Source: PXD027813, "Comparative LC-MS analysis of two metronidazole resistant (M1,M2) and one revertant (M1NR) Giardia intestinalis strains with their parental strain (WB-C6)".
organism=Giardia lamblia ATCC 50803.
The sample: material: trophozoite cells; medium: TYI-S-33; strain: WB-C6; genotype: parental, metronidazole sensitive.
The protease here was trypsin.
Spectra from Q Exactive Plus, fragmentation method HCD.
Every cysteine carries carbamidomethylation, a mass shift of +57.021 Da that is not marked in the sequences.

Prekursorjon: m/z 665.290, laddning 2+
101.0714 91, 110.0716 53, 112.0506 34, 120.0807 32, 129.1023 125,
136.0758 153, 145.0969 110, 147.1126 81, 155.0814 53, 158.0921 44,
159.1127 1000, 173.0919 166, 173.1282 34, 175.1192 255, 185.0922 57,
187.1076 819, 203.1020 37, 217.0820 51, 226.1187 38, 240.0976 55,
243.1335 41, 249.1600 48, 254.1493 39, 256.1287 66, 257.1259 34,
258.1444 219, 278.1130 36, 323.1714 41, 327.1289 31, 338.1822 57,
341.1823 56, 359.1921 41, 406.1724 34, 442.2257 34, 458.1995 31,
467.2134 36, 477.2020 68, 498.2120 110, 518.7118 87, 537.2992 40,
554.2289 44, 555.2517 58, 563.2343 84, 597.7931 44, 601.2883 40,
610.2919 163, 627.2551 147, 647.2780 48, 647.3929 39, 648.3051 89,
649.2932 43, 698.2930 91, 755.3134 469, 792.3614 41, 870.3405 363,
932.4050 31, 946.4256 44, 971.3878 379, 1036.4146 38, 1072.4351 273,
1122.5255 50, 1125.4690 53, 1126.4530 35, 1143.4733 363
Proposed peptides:
1. SVATTDGAECYR - 99%
PTMs: only the fixed ones
Formula: C53H84N16O22S
Calculated monoisotopic mass: 1328.5667 Da
Matched intensity: 74%
Bonds covered: 10 of 11
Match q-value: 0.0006
Source protein: Uridine kinase (GL50803_0016549, A8BIZ7)
Residues: 66-77
Precursor neutral mass: 1328.565 Da
Termini: one end was not made by the enzyme
Order not fixed by the main ion series: S1-V2
Marked peaks: 136.0758 [imm(Y)], 145.0969 [internal AT-CO], 155.0814 [internal AT-H2O], 158.0921 [y1-NH3], 159.1127 [a2], 173.0919 [internal AT], 175.1192 [y1], 185.0922 [internal TT-H2O], 187.1076 [b2], 203.1020 [internal TT], 217.0820 [internal TD], 258.1444 [b3], 338.1822 [y2], 341.1823 [b4-H2O], 359.1921 [b4], 442.2257 [b5-H2O], 498.2120 [y3], 563.2343 [y10-H2O^2], 627.2551 [y4], 698.2930 [y5], 755.3134 [y6], 870.3405 [y7], 971.3878 [y8], 1072.4351 [y9], 1125.4690 [y10-H2O], 1126.4530 [y10-NH3], 1143.4733 [y10]